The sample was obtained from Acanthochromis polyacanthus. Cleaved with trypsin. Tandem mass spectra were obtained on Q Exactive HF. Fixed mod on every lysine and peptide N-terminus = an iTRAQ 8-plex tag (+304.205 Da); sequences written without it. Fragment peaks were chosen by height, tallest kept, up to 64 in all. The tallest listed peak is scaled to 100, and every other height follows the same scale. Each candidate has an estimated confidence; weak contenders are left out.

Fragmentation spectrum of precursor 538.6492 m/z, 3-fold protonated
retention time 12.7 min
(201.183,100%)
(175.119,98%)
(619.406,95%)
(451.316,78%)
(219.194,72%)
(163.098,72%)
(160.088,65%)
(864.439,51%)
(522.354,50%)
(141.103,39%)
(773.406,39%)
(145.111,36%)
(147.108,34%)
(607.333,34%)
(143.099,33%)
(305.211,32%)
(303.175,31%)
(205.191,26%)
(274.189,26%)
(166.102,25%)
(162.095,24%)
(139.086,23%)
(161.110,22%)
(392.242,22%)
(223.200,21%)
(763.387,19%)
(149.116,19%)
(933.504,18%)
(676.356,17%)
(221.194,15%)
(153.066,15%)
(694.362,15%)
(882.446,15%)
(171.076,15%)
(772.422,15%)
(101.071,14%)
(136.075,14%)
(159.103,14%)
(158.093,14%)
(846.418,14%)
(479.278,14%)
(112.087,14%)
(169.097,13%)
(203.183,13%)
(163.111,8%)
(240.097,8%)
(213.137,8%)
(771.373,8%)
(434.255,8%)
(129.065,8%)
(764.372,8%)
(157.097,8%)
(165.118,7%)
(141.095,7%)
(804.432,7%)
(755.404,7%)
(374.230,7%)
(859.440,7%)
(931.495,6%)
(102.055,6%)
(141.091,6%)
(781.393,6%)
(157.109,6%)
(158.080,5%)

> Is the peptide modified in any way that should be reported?
The answer is no.

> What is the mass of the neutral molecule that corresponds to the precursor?
1612.926 Da; that is (m/z − 1.00728) times 3.

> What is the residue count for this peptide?
Its length is 10 residues.

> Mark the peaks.
619.406 -> y3 | 451.316 -> y1 | 864.439 -> b6-H2O | 522.354 -> y2 | 607.333 -> b3 | 305.211 -> cleaved tag | 392.242 -> b1 | 763.387 -> b5-H2O | 676.356 -> b4-H2O | 694.362 -> b4 | 882.446 -> b6 | 101.071 -> imm. Q | 479.278 -> b2 | 764.372 -> b5-NH3 | 781.393 -> b5

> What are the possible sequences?
SSQSSTLPAK (confidence 99%)

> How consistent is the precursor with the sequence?
The m/z should be 538.6488 in theory, so the error is +0.7 ppm.

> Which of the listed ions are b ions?
b1, b2, b3, b4, b5 and b6.